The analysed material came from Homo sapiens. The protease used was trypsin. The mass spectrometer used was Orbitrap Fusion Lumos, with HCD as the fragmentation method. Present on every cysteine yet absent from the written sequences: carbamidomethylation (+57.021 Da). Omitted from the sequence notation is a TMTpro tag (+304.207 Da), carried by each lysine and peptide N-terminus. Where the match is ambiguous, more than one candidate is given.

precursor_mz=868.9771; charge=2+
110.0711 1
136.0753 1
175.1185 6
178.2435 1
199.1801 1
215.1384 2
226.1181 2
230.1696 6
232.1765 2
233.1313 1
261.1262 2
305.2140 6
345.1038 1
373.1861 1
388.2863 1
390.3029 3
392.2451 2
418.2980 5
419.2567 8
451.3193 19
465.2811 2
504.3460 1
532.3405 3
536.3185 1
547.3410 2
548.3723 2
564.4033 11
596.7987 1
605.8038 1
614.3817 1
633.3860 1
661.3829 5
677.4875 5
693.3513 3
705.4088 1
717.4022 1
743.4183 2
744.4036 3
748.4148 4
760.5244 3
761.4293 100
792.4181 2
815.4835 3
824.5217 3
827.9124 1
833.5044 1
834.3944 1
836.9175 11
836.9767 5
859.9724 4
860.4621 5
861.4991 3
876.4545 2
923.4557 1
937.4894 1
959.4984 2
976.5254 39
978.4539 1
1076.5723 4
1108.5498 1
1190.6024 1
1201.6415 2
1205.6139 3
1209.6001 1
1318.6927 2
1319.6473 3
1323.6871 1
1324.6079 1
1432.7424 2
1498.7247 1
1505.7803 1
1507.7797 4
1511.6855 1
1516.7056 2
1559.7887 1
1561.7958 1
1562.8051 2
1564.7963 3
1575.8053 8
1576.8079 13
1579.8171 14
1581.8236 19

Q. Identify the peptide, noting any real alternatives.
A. NLESIDPQFTIR [99%]

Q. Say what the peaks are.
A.
  175.12 y_1
  215.14 internal TI
  226.12 internal PQ
  305.21 intact tag
  373.19 internal PQF
  419.26 b_1
  504.35 a_2
  532.34 b_2
  536.32 y_4
  633.39 a_3
  661.38 b_3
  743.42 y_6-18
  744.40 y_6-17
  748.41 b_4
  761.43 y_6
  833.50 a_5
  859.97 parent-18^2+
  860.46 parent-17^2+
  861.50 b_5
  876.45 y_7
  959.50 b_6-17
  976.53 b_6
  1076.57 y_9
  1201.64 b_8
  1205.61 y_10
  1318.69 y_11

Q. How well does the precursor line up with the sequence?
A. Compared with the calculated m/z (868.9787), the error amounts to -1.9 ppm.